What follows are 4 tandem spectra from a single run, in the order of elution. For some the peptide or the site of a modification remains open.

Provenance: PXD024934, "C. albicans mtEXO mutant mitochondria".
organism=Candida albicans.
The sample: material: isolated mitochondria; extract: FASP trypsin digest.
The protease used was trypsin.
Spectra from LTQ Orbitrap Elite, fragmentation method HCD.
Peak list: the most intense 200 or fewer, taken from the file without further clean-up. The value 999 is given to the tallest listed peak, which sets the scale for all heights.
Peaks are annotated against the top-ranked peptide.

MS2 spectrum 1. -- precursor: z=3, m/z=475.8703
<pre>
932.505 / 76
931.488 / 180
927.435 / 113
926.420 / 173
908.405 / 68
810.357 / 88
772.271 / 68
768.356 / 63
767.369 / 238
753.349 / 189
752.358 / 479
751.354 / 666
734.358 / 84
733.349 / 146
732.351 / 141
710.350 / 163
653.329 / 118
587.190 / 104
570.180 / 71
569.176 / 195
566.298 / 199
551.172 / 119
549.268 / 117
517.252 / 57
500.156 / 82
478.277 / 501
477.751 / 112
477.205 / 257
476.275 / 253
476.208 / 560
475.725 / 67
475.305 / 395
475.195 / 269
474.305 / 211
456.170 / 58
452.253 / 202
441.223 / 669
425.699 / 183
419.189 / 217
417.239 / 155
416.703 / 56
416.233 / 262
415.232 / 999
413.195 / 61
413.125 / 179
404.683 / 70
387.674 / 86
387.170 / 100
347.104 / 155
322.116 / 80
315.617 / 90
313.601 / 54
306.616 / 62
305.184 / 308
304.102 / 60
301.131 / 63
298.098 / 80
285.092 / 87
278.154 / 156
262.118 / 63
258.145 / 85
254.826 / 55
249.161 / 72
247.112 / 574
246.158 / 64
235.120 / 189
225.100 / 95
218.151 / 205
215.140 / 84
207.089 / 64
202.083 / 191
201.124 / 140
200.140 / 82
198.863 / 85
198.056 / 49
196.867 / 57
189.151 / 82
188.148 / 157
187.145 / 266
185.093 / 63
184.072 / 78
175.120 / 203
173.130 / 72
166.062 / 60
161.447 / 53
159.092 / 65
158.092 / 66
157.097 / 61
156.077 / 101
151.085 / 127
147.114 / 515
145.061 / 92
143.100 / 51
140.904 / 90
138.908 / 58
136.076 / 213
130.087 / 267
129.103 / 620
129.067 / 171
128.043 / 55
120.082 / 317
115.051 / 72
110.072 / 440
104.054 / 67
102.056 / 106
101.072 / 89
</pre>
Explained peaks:
147.114: y1 +K
218.151: y2 +A
305.184: y3 +S
452.253: y4 +F
566.298: y5 +N
653.329: y6 +S
710.350: y7 +G
767.369: y8 +G
413.125: b3 +DC[Carbamidomethyl]H
500.156: b4 +S
587.190: b5 +S
772.271: b8 +AGG
129.103: y1-H2O
130.087: y1-NH3
200.140: y2-H2O
201.124: y2-NH3
549.268: y5-NH3
569.176: b5-H2O
285.092: b5-H2O^2
184.072: int(GGS-H2O)
202.083: int(GGS)
110.072: Imm-H
120.082: Imm-F
570.180: b5-H2O isotope
Plausible peptides:
1. DC[Carbamidomethyl]HSSAGGSNFSAK selected as M+1 (99%)
Backbone bonds with an ion: 11 of 13
From protein: mRNA-binding translational activator (GIS2, Q59YJ9)

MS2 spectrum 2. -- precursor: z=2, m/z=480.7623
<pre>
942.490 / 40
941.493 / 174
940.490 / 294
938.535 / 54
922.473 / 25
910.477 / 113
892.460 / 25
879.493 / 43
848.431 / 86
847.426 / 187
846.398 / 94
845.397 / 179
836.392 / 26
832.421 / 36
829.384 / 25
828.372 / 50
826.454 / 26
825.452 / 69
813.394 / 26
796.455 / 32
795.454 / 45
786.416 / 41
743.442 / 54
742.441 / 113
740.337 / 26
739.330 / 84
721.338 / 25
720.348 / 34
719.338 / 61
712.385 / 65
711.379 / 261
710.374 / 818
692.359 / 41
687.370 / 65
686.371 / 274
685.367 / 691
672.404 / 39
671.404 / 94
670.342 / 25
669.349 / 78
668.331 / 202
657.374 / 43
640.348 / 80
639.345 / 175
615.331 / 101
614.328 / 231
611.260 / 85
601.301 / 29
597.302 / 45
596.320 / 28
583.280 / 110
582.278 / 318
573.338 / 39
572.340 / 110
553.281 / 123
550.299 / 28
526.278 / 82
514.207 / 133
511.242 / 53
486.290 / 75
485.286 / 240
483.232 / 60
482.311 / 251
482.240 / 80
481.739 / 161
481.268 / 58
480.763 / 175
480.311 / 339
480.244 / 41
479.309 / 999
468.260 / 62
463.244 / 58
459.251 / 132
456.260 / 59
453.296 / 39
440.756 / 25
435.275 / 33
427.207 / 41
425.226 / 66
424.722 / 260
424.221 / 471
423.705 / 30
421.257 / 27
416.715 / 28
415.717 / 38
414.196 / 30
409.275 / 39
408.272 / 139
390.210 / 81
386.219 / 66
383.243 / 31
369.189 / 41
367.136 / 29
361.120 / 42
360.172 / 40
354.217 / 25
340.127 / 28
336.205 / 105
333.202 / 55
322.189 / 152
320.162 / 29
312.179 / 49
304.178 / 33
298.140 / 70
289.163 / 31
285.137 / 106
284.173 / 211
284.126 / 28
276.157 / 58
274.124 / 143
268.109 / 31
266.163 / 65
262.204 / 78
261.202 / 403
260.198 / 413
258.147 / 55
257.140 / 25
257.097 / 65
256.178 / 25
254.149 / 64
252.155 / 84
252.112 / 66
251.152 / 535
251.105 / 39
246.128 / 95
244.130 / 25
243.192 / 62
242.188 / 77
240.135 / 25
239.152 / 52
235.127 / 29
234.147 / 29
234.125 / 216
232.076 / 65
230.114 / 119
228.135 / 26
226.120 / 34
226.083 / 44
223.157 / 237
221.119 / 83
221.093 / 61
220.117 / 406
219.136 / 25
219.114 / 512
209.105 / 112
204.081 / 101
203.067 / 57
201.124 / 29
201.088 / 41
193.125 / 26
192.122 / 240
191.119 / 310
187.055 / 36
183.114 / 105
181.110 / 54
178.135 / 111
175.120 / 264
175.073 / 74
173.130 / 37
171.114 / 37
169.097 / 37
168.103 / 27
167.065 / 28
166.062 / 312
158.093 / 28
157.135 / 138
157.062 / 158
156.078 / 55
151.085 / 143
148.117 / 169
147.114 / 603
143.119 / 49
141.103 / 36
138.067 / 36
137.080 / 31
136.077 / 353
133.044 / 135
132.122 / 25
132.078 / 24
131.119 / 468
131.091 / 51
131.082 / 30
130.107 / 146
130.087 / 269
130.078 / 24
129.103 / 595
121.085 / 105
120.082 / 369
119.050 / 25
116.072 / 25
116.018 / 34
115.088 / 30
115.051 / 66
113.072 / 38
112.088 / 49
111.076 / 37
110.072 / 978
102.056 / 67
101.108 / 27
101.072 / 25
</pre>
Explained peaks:
147.114: y1 +K
276.157: y2 +E
710.374: y6
847.426: y7 +H
424.221: y7^2
251.152: b2 +LH
322.189: b3 +A
435.275: b4 +L
685.367: b6 +VE[Cation:Na]
129.103: y1-H2O
130.087: y1-NH3
258.147: y2-H2O
692.359: y6-H2O
304.178: b3-H2O
223.157: a2
657.374: a6
480.763: precursor^2
421.257: int(HALV)
101.108: Imm-K
102.056: Imm-E
110.072: Imm-H
111.076: Imm-H isotope
130.107: y1-H2O isotope
131.091: y1-NH3 isotope
148.117: y1 isotope
252.155: b2 isotope
424.722: y7^2 isotope
425.226: y7^2 2nd isotope
481.268: precursor^2 isotope
686.371: b6 isotope
687.370: b6 2nd isotope
711.379: y6 isotope
712.385: y6 2nd isotope
848.431: y7 isotope
Plausible peptides:
1. LHALVEEK with a sodium ion in place of a proton (+21.982 Da) (unlocalised) (90%)
From protein: ATP-dependent RNA helicase SUB2 (SUB2, A0A1D8PKZ3)

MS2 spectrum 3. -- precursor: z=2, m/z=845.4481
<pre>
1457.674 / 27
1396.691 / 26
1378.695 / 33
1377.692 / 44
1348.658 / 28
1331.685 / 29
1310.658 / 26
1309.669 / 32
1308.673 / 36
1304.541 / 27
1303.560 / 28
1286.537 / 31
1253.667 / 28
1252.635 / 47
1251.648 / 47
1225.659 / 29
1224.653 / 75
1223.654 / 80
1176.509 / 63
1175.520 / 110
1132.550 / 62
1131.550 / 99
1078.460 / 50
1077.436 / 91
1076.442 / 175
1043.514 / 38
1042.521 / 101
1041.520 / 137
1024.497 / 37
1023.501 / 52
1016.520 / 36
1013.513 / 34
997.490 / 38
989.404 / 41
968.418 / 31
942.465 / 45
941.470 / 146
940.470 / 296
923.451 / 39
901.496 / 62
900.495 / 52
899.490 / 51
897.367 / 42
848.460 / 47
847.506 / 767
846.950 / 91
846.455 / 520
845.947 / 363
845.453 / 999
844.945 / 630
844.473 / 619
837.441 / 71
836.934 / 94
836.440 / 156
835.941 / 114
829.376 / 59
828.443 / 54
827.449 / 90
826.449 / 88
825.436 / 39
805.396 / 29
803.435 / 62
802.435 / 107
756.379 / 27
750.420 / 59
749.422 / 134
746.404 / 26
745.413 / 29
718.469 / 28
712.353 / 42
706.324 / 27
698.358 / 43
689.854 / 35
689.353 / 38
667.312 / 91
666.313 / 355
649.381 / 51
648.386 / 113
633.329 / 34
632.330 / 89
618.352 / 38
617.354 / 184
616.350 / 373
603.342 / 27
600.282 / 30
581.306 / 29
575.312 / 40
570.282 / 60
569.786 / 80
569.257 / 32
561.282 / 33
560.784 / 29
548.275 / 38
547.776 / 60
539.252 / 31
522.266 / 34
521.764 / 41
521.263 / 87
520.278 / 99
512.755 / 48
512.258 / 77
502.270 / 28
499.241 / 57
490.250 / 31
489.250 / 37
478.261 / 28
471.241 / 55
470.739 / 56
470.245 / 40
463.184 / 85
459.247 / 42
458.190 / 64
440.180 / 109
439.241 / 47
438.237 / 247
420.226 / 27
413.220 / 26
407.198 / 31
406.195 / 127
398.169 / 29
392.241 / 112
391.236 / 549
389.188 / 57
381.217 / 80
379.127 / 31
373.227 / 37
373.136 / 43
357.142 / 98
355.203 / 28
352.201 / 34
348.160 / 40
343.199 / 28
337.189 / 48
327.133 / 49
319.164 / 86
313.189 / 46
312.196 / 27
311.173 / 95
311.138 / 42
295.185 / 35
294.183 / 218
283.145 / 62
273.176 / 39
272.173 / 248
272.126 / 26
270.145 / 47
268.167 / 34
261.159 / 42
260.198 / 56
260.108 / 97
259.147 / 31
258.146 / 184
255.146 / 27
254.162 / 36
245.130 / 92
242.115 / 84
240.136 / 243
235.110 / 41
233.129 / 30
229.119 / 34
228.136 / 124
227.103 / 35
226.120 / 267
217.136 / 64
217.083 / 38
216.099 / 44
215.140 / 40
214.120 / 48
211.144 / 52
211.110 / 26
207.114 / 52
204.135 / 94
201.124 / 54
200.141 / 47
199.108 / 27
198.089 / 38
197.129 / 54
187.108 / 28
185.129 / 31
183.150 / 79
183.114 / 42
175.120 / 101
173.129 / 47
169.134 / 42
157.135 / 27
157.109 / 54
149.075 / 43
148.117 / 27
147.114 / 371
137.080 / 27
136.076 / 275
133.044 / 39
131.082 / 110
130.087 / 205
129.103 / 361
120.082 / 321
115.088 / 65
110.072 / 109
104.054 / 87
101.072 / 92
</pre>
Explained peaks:
147.114: y1 +K
294.183: y2 +F
381.217: y3 +S
438.237: y4 +G
749.422: y7 +TPI
254.162: b2 +RP
478.261: b4 +SH
712.353: b6 +SF
825.436: b7 +L
413.220: b7^2
940.470: b8 +D
470.739: b8^2
1041.520: b9 +T
521.263: b9^2
569.786: b10^2 +P
1251.648: b11 +I
1308.673: b12 +G
698.358: b13^2 +S
129.103: y1-H2O
130.087: y1-NH3
420.226: y4-H2O
1331.685: y12-NH3
923.451: b8-NH3
1023.501: b9-H2O
512.258: b9-H2O^2
560.784: b10-H2O^2
561.282: b10-NH3^2
1377.692: b13-H2O
689.353: b13-H2O^2
1223.654: a11
835.941: precursor-H2O^2
836.440: precursor-NH3^2
844.945: precursor^2
240.136: int(IGS-H2O)
258.146: int(IGS)
268.167: int(PIG)
312.196: int(TPI)
502.270: int(PIGSF)
110.072: Imm-H
120.082: Imm-F
148.117: y1 isotope
259.147: int(IGS) isotope
295.185: y2 isotope
439.241: y4 isotope
471.241: b8^2 isotope
512.755: b9-H2O^2 isotope
521.764: b9^2 isotope
522.266: b9^2 2nd isotope
689.854: b13-H2O^2 isotope
750.420: y7 isotope
845.453: precursor^2 isotope
845.947: precursor^2 2nd isotope
846.455: precursor^2 3rd isotope
941.470: b8 isotope
942.465: b8 2nd isotope
1024.497: b9-H2O isotope
1042.521: b9 isotope
1224.653: a11 isotope
1225.659: a11 2nd isotope
1309.669: b12 isotope
1378.695: b13-H2O isotope
Plausible peptides:
1. RPSHSFLDTPIGSFK selected as M+1 (99%)
Backbone bonds with an ion: 11 of 14
From protein: Amino acid transporter transmembrane domain-containing protein (CAALFM_C700230WA, A0A1D8PQK4)

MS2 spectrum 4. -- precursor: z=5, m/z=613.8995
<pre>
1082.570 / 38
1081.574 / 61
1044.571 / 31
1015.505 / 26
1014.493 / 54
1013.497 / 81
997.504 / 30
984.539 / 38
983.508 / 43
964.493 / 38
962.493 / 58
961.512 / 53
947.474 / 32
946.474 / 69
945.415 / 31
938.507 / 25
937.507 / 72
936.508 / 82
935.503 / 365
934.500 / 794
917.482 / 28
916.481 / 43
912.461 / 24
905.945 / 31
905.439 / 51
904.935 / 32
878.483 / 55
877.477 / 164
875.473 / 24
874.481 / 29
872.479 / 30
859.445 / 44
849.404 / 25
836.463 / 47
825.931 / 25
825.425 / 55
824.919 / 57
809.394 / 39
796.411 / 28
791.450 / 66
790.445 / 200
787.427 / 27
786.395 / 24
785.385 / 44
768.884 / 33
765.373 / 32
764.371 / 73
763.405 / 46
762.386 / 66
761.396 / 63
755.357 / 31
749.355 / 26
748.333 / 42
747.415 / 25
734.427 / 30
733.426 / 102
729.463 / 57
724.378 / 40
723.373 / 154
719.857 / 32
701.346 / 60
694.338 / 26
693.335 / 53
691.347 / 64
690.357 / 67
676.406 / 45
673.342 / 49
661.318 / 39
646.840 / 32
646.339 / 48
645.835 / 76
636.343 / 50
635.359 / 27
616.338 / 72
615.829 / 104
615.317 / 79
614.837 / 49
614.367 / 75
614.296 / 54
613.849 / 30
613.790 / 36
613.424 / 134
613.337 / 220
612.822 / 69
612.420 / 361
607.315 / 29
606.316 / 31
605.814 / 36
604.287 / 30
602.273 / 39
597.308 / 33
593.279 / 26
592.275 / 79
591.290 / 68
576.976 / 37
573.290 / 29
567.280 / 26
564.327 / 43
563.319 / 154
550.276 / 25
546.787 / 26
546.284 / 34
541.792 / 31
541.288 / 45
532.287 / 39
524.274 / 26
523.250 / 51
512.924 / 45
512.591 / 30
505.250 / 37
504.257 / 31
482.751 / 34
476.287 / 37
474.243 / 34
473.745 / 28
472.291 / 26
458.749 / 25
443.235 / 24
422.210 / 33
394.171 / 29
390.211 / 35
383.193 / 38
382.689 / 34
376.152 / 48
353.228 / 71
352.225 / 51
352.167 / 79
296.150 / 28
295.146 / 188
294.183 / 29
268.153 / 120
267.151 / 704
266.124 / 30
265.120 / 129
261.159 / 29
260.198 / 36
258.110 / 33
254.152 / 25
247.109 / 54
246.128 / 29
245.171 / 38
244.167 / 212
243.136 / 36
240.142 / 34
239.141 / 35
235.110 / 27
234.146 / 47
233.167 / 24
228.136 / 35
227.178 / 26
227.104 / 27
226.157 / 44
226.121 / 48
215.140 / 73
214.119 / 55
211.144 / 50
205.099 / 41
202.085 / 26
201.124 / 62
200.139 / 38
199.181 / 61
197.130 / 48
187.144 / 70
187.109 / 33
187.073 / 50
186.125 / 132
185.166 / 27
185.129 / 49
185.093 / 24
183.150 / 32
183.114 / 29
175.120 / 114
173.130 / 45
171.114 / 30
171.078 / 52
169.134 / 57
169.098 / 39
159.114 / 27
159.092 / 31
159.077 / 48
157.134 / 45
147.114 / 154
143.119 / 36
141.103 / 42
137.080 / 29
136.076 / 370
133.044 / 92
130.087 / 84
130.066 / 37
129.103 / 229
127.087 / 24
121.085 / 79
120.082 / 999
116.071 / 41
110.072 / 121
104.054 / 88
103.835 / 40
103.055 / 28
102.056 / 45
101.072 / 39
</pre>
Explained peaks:
147.114: y1 +K
244.167: y2 +P
661.318: y7
849.404: y9 +TS
719.857: b12^2
512.591: b13^3 +P
824.919: b14^2 +I
904.935: b15^2 +C[Carbamidomethyl]
129.103: y1-H2O
130.087: y1-NH3
226.157: y2-H2O
226.121: b2-H2O
227.104: b2-NH3
691.347: b6-H2O
101.072: Imm-Q
102.056: Imm-E
104.054: Imm-M
110.072: Imm-H
133.044: Imm-C(cam)
136.076: Imm-Y
137.080: Imm-Y isotope
245.171: y2 isotope
512.924: b13^3 isotope
825.425: b14^2 isotope
825.931: b14^2 2nd isotope
905.439: b15^2 isotope
905.945: b15^2 2nd isotope
Plausible peptides:
1. DKQSLHYPKPEDPIC[Carbamidomethyl]IMYTSGSTGDPK selected as M+1 (60%)